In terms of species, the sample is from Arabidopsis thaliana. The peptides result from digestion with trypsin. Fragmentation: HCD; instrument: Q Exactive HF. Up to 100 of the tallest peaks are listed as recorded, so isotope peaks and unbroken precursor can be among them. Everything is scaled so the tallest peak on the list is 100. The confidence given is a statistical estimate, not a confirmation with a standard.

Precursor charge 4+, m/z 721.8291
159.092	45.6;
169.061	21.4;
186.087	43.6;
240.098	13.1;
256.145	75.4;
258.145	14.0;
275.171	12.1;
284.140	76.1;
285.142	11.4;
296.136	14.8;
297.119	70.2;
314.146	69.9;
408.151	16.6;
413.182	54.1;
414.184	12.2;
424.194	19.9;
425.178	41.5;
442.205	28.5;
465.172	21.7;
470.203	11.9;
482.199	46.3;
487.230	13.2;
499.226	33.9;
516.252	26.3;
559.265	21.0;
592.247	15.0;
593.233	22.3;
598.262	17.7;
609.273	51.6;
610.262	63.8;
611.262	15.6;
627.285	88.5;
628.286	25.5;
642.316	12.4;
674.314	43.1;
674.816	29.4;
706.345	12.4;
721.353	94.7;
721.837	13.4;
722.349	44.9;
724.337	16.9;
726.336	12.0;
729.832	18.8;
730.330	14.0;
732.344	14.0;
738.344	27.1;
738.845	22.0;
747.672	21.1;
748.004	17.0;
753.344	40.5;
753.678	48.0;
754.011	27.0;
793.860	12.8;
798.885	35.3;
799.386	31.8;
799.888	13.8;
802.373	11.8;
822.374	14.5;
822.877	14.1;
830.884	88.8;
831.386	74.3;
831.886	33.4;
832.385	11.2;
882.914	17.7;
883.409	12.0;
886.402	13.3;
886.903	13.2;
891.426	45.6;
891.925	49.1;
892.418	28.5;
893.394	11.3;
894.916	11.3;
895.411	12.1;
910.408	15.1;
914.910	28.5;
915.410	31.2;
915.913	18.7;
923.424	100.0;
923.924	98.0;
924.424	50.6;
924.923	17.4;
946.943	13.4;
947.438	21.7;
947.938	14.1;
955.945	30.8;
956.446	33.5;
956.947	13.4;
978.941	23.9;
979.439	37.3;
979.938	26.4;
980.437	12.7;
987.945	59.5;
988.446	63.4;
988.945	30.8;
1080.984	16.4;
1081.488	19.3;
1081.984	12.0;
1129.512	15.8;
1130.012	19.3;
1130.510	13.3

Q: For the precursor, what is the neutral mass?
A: In daltons, 2883.287, from (m/z − 1.00728) × 4.

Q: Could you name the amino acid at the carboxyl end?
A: Lysine [K].

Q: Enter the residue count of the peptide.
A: Residue count: 25.

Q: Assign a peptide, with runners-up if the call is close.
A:
  QGQQGQPWEGQGQQGQQGFRDM(ox)HQK (99%)

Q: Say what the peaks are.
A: W immonium at 159.092, b2-17 at 169.061, b2 at 186.087, int(PW-28) at 256.145, y2-17 at 258.145, y2 at 275.171, int(PW) at 284.140, int(PW) iso1 at 285.142, b3-18 at 296.136, b3-17 at 297.119, b3 at 314.146, int(PWE) at 413.182, int(PWE) iso1 at 414.184, b4-18 at 424.194, b4-17 at 425.178, b4 at 442.205, int(PWEG) at 470.203, b5-17 at 482.199, b5 at 499.226, y4 at 559.265, int(PWEGQ) at 598.262, b6-18 at 609.273, b6-17 at 610.262, b6-17 iso1 at 611.262, b6 at 627.285, b6 iso1 at 628.286, y11-64^2 at 642.316, y11^2 at 674.314, y11^2 iso1 at 674.816, y12-64^2 at 706.345, b7 at 724.337, y12-17^2 at 729.832, y12-17^2 iso1 at 730.330, y12^2 at 738.344, y12^2 iso1 at 738.845, y19^3 at 753.344, y19^3 iso1 at 753.678, y19^3 iso2 at 754.011, y13-17^2 at 793.860, y14-64^2 at 798.885, y14-64^2 iso1 at 799.386, y14-64^2 iso2 at 799.888, y13^2 at 802.373, y14-17^2 at 822.374, y14-17^2 iso1 at 822.877, y14^2 at 830.884, y14^2 iso1 at 831.386, y14^2 iso2 at 831.886, y14^2 iso3 at 832.385, y15-17^2 at 886.402, y15-17^2 iso1 at 886.903, y16-64^2 at 891.426, y16-64^2 iso1 at 891.925, b8-17 at 893.394, y15^2 at 894.916, y15^2 iso1 at 895.411, b8 at 910.408, y16-17^2 at 914.910, y16-17^2 iso1 at 915.410, y16-17^2 iso2 at 915.913, y16^2 at 923.424, y16^2 iso1 at 923.924, y16^2 iso2 at 924.424, y16^2 iso3 at 924.923, y17-64^2 at 955.945, y17-64^2 iso1 at 956.446, y17-64^2 iso2 at 956.947, y17-18^2 at 978.941, y17-17^2 at 979.439, y17-17^2 iso1 at 979.938, y17-17^2 iso2 at 980.437, y17^2 at 987.945, y17^2 iso1 at 988.446, y17^2 iso2 at 988.945, y18^2 at 1080.984, y18^2 iso1 at 1081.488, y18^2 iso2 at 1081.984, y19^2 at 1129.512, y19^2 iso1 at 1130.012, y19^2 iso2 at 1130.510

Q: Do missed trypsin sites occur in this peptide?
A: Missed after R20; count 1.